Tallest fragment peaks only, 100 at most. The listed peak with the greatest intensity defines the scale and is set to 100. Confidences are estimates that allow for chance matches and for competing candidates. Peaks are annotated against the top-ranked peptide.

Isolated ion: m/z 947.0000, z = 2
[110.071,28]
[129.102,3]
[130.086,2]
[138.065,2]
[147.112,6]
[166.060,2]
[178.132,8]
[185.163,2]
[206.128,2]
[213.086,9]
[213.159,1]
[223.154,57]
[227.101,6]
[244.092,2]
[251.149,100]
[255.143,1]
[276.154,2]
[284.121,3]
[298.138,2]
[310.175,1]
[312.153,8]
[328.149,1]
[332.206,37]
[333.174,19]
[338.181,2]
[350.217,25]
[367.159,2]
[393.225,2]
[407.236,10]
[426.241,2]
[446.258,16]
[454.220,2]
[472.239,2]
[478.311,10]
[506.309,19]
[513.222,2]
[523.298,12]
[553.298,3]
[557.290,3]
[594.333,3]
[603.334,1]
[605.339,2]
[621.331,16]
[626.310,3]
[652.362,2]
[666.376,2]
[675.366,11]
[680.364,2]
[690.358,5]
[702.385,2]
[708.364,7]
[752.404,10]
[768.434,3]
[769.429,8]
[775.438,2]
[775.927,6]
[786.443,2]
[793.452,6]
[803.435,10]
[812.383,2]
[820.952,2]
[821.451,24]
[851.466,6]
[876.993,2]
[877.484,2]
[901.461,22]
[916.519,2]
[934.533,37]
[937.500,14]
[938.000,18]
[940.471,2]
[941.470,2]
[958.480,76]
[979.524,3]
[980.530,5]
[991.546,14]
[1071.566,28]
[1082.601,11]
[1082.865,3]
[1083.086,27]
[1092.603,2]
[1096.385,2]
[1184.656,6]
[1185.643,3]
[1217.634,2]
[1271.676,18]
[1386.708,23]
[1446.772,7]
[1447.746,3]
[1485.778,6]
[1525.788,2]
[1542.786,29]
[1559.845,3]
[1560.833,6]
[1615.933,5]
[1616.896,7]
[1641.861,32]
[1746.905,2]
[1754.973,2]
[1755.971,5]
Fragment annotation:
mz,ion
147.112,y1 +K
276.154,y2 +E
333.174,y3 +G
446.258,y4 +I
675.366,y6 +TQ
901.461,y8 +PE
958.480,y9 +G
1071.566,y10 +I
1184.656,y11 +L
1271.676,y12 +S
1386.708,y13 +D
1485.778,y14 +V
1542.786,y15 +G
1641.861,y16 +V
1754.973,y17 +L
251.149,b2 +HL
350.217,b3 +V
407.236,b4 +G
506.309,b5 +V
621.331,b6 +D
708.364,b7 +S
821.451,b8 +L
934.533,b9 +I
991.546,b10 +G
1217.634,b12 +PE
1446.772,b14 +TQ
1559.845,b15 +I
129.102,y1-H2O
130.086,y1-NH3
557.290,y5-NH3
940.471,y9-H2O
941.470,y9-NH3
1525.788,y15-NH3
332.206,b3-H2O
603.334,b6-H2O
690.358,b7-H2O
803.435,b8-H2O
916.519,b9-H2O
223.154,a2
478.311,a5
793.452,a8
937.500,precursor-H2O^2
938.000,precursor-NH3^2
185.163,LV-CO internal
213.159,LV internal
227.101,PE internal
284.121,GPE internal
328.149,PET internal
472.239,ETQI internal
626.310,PETQIG internal
110.071,imm. H
1755.971,y17 iso1
Best match: HLVGVDSLIGPETQIGEK picked at isotope +1
Est. probability: 90%
Also possible: none close
Molecular formula: C83H138N22O28; Calculated monoisotopic mass: 1891.0051 Da; Intensity explained: 80%; Protein: Translation initiation factor eIF2B subunit gamma (EIF2B3, Q9NR50); Protein positions: 350-367; Taxon: Homo sapiens; Precursor neutral mass: 1891.985 Da (M+1 peak); Order not shown by the fragments: P11-E12, T13-Q14

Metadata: Organism(s): Homo sapiens. The sample was digested using trypsin. Acquired with HCD fragmentation.